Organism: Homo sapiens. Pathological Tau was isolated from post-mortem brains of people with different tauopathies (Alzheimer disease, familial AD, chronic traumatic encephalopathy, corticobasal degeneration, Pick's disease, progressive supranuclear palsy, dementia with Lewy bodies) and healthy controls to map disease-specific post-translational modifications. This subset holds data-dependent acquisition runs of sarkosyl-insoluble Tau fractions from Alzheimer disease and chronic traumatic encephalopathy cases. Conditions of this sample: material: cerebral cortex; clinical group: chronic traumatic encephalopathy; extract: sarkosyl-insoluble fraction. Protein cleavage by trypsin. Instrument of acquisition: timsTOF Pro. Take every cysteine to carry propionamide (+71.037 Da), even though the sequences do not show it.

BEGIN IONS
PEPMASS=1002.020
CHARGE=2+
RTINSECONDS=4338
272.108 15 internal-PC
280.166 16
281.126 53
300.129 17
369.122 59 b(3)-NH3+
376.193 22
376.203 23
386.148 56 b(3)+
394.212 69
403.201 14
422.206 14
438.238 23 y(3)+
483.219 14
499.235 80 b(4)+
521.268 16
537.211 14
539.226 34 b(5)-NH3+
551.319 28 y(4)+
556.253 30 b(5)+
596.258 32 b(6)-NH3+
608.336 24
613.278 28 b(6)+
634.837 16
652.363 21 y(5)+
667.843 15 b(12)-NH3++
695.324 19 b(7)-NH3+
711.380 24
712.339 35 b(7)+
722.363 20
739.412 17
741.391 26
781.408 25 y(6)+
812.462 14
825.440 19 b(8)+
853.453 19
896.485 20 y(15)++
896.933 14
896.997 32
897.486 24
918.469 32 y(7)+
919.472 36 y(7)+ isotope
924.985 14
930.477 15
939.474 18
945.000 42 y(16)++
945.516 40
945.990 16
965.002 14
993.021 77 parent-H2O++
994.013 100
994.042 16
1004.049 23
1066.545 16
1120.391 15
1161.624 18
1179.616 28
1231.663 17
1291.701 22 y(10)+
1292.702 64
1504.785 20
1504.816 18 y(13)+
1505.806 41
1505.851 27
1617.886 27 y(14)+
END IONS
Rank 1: NPCIGGVILFHETLYQK (near certain)
Mods: only the fixed ones
Formula: C92H143N23O25S
Calculated monoisotopic mass: 2002.0346 Da
Intensity explained: 44%
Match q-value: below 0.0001
Protein: Fructose-bisphosphate aldolase A (ALDOA, P04075)
Location: 71-87
Taxon: Homo sapiens
Neutral mass: 2002.025 Da